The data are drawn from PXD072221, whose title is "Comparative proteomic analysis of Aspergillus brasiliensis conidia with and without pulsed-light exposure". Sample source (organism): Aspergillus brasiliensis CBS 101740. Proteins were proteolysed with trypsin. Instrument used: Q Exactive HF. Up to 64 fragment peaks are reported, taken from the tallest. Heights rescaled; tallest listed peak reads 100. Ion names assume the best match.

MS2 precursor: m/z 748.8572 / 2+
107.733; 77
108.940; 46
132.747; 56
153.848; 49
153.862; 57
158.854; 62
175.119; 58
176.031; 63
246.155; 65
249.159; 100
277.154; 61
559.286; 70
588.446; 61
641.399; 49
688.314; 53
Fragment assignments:
175.119 y1
246.155 y2
249.159 a2
277.154 b2
559.286 y5
688.314 y6
Proposed sequence: YIATTQMEPTDAR
Confidence: very likely, 90%
Calculated mass: 1495.6977 Da | Error: +1.4 ppm | Bonds covered: 5 of 12 | Source protein: Aminopeptidase (ASPBRDRAFT_55767, A0A1L9UHS6) | Order not fixed by the main ion series: Y1-I2, A3-M7, P9-D11